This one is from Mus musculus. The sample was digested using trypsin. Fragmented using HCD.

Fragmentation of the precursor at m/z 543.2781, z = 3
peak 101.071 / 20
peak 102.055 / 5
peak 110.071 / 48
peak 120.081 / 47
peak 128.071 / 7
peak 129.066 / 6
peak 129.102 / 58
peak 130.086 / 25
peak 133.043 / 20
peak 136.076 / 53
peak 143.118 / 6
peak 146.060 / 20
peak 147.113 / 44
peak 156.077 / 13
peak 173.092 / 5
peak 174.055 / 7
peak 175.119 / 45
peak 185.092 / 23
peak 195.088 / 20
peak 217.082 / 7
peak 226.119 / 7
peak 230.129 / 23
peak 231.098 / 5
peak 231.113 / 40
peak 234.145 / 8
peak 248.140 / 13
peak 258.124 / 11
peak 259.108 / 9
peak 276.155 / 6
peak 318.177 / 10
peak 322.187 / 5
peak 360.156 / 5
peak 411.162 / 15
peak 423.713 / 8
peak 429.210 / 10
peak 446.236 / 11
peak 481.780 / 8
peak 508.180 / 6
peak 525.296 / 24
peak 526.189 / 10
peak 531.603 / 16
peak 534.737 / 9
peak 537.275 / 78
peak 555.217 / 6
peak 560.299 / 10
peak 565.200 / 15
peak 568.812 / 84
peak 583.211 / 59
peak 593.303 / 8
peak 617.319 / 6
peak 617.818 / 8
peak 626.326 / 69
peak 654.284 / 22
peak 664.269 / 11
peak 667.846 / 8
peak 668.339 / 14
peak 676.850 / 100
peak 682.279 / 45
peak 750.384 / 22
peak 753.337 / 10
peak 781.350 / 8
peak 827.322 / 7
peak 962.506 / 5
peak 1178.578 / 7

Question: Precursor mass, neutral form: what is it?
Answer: Result 1626.812 Da; calc: (m/z − 1.00728) × 3.

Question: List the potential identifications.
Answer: QFTDSSFREQVKR - very high

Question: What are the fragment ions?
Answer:
101.071	a1
102.055	immonium E
120.081	immonium F
175.119	y1
217.082	int. TD
248.140	a2
258.124	b2-H2O
259.108	b2-NH3
360.156	b3-NH3
481.780	y7++
525.296	y8++
537.275	precursor-H2O+++
560.299	y9-NH3++
568.812	y9++
617.319	y10-H2O++
617.818	y10-NH3++
626.326	y10++
667.846	y11-H2O++
668.339	y11-NH3++
676.850	y11++
750.384	y12++

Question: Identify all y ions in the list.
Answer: y1, y7, y8, y9, y10, y11 and y12.

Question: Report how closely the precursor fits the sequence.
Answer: That is an error of +0.6 ppm, since the calculated m/z is 543.2777.